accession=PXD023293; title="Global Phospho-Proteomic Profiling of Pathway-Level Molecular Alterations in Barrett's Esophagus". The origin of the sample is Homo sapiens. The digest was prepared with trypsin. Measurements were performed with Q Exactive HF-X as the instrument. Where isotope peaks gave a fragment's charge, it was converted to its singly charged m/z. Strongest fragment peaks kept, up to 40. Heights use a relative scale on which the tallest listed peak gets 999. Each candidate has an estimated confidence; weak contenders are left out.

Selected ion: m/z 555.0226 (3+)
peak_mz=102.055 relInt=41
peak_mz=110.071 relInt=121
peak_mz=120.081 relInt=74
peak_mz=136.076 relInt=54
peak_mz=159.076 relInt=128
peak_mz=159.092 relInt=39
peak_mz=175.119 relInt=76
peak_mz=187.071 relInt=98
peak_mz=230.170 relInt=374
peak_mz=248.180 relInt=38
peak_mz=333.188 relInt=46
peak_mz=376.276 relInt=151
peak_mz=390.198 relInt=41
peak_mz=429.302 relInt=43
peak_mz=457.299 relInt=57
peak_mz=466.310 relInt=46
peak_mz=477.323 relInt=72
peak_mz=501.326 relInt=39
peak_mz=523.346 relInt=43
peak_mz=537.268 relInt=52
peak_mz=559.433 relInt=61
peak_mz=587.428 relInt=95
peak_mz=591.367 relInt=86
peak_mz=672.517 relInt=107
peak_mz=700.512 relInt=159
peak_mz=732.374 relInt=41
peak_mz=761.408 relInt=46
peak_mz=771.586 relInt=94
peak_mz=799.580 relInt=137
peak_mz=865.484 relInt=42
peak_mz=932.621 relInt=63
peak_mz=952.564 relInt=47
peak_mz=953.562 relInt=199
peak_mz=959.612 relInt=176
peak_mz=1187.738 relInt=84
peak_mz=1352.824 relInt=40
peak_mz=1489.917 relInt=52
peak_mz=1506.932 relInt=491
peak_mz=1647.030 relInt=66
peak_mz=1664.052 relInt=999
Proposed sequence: [TMT6plex]-K[TMT6plex]LVC[Carbamidomethyl]LNTK[TMT6plex]
Assignment confidence: 99%
Modified residues: a TMT 6/10/11-plex tag on the N-terminus, a TMT 6/10/11-plex tag on K1, carbamidomethylation on C4 and a TMT 6/10/11-plex tag on K8
Calculated monoisotopic mass: 1662.0471 Da
Precursor mass error: -0.7 ppm
Intensity explained: 32%
Annotated peaks:
peak_mz=102.055 relInt=41 annotation=unknown
peak_mz=110.071 relInt=121 annotation=unknown
peak_mz=120.081 relInt=74 annotation=unknown
peak_mz=136.076 relInt=54 annotation=unknown
peak_mz=159.076 relInt=128 annotation=unknown
peak_mz=159.092 relInt=39 annotation=unknown
peak_mz=175.119 relInt=76 annotation=unknown
peak_mz=187.071 relInt=98 annotation=unknown
peak_mz=230.170 relInt=374 annotation=cleaved tag
peak_mz=248.180 relInt=38 annotation=unknown
peak_mz=333.188 relInt=46 annotation=unknown
peak_mz=376.276 relInt=151 annotation=y1
peak_mz=390.198 relInt=41 annotation=unknown
peak_mz=429.302 relInt=43 annotation=unknown
peak_mz=457.299 relInt=57 annotation=unknown
peak_mz=466.310 relInt=46 annotation=unknown
peak_mz=477.323 relInt=72 annotation=y2
peak_mz=501.326 relInt=39 annotation=unknown
peak_mz=523.346 relInt=43 annotation=unknown
peak_mz=537.268 relInt=52 annotation=unknown
peak_mz=559.433 relInt=61 annotation=a1
peak_mz=587.428 relInt=95 annotation=b1
peak_mz=591.367 relInt=86 annotation=y3
peak_mz=672.517 relInt=107 annotation=a2
peak_mz=700.512 relInt=159 annotation=b2
peak_mz=732.374 relInt=41 annotation=unknown
peak_mz=761.408 relInt=46 annotation=unknown
peak_mz=771.586 relInt=94 annotation=a3
peak_mz=799.580 relInt=137 annotation=b3
peak_mz=865.484 relInt=42 annotation=unknown
peak_mz=932.621 relInt=63 annotation=unknown
peak_mz=952.564 relInt=47 annotation=unknown
peak_mz=953.562 relInt=199 annotation=unknown
peak_mz=959.612 relInt=176 annotation=b4
peak_mz=1187.738 relInt=84 annotation=unknown
peak_mz=1352.824 relInt=40 annotation=unknown
peak_mz=1489.917 relInt=52 annotation=unknown
peak_mz=1506.932 relInt=491 annotation=unknown
peak_mz=1647.030 relInt=66 annotation=unknown
peak_mz=1664.052 relInt=999 annotation=unknown